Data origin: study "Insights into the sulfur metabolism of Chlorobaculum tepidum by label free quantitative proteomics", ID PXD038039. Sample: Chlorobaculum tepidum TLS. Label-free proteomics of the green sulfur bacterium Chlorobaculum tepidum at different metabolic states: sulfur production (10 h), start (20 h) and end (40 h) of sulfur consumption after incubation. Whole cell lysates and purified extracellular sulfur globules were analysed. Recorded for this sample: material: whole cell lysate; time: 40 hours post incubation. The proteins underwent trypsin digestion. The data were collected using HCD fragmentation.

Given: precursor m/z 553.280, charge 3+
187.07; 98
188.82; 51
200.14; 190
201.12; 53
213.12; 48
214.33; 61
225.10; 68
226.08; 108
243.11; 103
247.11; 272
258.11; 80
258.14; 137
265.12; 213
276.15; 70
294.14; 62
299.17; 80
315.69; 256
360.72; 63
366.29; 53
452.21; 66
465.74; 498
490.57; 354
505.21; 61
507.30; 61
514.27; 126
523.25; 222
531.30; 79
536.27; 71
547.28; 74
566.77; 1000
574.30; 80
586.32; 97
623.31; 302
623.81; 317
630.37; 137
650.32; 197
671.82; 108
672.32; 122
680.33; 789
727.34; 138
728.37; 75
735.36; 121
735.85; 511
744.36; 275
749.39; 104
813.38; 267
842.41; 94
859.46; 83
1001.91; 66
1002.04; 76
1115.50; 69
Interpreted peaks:
ion	m/z
y4	531.30
y5 +V	630.37
y5^2	315.69
y8^2 +AND	465.74
y9^2 +D	523.25
y10^2 +S	566.77
y11^2 +I	623.31
y12^2 +N	680.33
y13^2 +Q	744.36
b3 +GLQ	299.17
y4-NH3	514.27
y7-NH3	842.41
y10-NH3	1115.50
y12-NH3^2	671.82
y13-H2O^2	735.36
y13-NH3^2	735.85
p-H2O^3	547.28
internal-DA	187.07
internal-IS	201.12
internal-QN	243.11
y11^2 M+1	623.81
y12-NH3^2 M+1	672.32
Peptide candidates:
* GLQNISDANDVAERR	99%
Calculated mass: 1656.8180 Da
Share of listed intensity explained: 62%
Bond coverage: 8 of 14
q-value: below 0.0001
Taxon: Chlorobaculum tepidum
Order taken from the database: G1-L2, A8-D10, A12-R15